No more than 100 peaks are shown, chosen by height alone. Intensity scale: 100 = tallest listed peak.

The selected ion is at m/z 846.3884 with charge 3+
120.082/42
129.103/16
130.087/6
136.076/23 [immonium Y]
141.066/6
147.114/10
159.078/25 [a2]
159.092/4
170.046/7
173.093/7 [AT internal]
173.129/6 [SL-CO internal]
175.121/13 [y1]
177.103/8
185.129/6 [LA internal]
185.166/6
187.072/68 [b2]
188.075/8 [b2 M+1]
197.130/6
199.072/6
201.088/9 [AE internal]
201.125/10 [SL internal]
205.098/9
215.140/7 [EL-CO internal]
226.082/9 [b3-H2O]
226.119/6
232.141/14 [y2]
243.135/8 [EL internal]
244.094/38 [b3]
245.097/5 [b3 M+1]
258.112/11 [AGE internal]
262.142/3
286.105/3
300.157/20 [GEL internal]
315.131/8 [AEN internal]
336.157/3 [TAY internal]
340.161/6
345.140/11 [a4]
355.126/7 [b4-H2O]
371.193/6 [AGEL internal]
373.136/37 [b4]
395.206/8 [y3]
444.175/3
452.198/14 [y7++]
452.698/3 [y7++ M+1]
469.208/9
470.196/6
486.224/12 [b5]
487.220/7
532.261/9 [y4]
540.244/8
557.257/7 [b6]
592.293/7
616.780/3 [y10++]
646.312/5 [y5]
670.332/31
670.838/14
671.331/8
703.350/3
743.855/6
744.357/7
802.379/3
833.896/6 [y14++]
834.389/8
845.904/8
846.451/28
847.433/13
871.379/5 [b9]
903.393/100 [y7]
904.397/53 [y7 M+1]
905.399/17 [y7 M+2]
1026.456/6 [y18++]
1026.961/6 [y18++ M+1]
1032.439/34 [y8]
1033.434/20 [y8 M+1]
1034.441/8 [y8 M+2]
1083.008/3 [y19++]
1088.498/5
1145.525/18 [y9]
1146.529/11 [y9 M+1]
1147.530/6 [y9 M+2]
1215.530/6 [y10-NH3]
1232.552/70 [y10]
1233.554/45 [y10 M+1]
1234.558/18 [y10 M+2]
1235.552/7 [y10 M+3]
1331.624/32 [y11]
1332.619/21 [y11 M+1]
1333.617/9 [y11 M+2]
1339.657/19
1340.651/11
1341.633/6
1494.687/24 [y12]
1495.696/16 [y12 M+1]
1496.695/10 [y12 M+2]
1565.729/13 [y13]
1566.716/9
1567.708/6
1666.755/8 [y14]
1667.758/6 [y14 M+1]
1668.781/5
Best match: DAGELAENATAYVSLEPC[+57.0215]NHYGR 99%
Molecular formula: C107H161N31O39S; Monoisotopic mass: 2536.1289 Da; Error: +5.7 ppm; Backbone bonds with an ion: 18 of 22; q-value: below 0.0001; Neutral mass: 2536.143 Da; Stretches of unproven order: D1-A2, E7-A9, P17-C18

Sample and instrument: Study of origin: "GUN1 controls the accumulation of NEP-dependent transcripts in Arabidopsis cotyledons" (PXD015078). Sample species: Arabidopsis thaliana. Experimental condition: strain: Col-0; genotype: wild type; material: seedlings (cotyledons); treatment: none (no lincomycin); time: 6 days after sowing; extract: soluble protein fraction. Protein digestion was performed with trypsin. Instrument of acquisition: Q Exactive.